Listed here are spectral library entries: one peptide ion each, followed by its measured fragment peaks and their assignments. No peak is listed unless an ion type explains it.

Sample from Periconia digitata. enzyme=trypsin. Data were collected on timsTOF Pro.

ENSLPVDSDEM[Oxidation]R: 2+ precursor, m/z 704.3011
313.11 (13) b3-H2O
331.12 (5) b3
416.21 (7) a4
426.19 (14) b4-H2O
444.20 (8) b4
541.25 (6) b5
653.25 (11) y5
695.80 (9) precursor-NH3++
768.28 (8) y6
900.39 (16) y8-CH4SO
946.39 (4) y8-H2O
964.40 (100) y8
1278.57 (38) y11
Assignment confidence: 99%